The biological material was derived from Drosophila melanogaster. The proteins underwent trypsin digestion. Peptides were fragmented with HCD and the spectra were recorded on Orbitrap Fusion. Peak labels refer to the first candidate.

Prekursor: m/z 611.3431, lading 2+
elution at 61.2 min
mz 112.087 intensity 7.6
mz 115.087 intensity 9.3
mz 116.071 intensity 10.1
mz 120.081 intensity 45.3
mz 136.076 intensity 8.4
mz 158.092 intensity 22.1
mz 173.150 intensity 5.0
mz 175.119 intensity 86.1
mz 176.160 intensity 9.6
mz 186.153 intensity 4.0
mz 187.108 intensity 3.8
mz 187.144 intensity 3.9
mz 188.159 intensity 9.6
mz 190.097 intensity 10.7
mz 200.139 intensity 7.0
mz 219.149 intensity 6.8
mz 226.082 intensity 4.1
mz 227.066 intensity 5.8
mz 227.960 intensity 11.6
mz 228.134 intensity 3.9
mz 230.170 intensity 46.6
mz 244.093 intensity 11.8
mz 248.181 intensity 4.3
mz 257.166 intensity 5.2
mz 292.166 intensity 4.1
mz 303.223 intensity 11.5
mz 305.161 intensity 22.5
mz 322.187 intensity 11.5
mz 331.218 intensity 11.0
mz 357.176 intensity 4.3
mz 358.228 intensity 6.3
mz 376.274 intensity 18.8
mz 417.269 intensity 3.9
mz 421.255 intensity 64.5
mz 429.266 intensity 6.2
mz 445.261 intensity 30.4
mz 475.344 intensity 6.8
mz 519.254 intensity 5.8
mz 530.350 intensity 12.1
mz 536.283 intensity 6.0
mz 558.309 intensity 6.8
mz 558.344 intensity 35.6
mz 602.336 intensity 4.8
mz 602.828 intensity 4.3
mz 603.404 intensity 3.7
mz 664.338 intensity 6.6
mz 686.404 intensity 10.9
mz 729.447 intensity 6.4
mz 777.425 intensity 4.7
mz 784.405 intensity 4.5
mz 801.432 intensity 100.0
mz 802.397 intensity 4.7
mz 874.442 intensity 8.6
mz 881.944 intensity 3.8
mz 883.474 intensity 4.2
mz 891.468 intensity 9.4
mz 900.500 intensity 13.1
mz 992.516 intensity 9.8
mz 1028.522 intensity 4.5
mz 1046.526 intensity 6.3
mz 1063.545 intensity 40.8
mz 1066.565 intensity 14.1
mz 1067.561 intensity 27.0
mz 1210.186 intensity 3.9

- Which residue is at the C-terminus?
  R, arginine.

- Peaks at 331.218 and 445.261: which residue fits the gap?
  Spacing 114.043 -> asparagine (N), residue mass 114.043.

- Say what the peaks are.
  175.119: y1, 322.187: y2, 421.255: y3, 536.283: y4, 664.338: y5, 777.425: y6, 891.468: y7, 331.218: b1, 445.261: b2, 558.344: b3, 686.404: b4, 801.432: b5, 900.500: b6, 158.092: y1-NH3, 305.161: y2-NH3, 519.254: y4-NH3, 874.442: y7-NH3, 784.405: b5-NH3, 883.474: b6-NH3, 303.223: a1, 417.269: a2, 530.350: a3, 602.336: parent-H2O²⁺, 602.828: parent-NH3²⁺, 200.139: internal NI-CO, 228.134: internal NI, 244.093: internal QD, 357.176: internal IQD, 112.087: immonium R-NH3, 120.081: immonium F, 230.170: intact tag

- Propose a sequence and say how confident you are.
  [+229.1629]-TNIQDVFR
Assignment confidence: almost certain, 99%

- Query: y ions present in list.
  y1, y2, y3, y4, y5, y6 and y7.

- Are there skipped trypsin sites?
  Count: 0.